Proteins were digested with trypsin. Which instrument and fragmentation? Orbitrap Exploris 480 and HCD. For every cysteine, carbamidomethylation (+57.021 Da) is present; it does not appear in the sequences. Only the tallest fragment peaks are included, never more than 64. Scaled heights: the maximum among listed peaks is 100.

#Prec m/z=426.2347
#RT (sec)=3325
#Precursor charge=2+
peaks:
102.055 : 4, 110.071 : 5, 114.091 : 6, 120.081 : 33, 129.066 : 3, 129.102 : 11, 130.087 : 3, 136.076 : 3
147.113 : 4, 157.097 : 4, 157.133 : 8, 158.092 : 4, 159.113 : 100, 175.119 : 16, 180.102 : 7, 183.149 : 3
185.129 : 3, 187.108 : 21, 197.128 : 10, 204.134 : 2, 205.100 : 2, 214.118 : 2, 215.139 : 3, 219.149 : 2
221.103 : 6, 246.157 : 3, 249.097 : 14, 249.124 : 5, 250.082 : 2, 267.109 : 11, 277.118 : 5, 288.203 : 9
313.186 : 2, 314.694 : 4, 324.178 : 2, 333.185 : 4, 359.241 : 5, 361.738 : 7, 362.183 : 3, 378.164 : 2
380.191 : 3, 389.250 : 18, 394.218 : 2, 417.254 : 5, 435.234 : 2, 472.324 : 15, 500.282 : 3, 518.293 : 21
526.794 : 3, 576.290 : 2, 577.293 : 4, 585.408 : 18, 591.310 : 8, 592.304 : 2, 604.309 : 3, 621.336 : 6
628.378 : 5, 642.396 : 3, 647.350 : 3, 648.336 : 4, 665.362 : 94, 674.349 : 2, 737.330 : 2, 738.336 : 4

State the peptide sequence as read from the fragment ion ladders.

Since the precursor at m/z 426.2347 has charge 2+, its neutral mass is 850.455 Da.

y ladder (C-terminus first), start = water + proton (19.018):
y1 175.119: +156.101 = R
y2 288.203: +113.084 = L/I
y3 389.250: +101.047 = T
y4 518.293: +129.043 = E
y5 665.362: +147.069 = F
Final y -> MH+: 186.10 = perhaps S + V (order unknown)

So far the sequence reads <186.10>FETLR, with masses in place of the unread parts. Read L as L or I.

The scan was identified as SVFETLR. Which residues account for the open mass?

- SV: calculated 186.100, observed 186.10
Its calculated mass is 850.455 Da, and the precursor gives 850.455.

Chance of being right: 98%
Fragment assignments: 102.055 (E immonium) | 120.081 (F immonium) | 158.092 (y(1)-NH3) | 159.113 (a(2)) | 175.119 (y(1)) | 187.108 (b(2)) | 197.128 (int(TL-H2O)) | 215.139 (int(TL)) | 249.124 (int(FE-CO)) | 277.118 (int(FE)) | 288.203 (y(2)) | 324.178 (y(5)-H2O 2+) | 333.185 (y(5) 2+) | 378.164 (int(FET)) | 389.250 (y(3)) | 500.282 (y(4)-H2O) | 518.293 (y(4)) | 647.350 (y(5)-H2O) | 648.336 (y(5)-NH3) | 665.362 (y(5))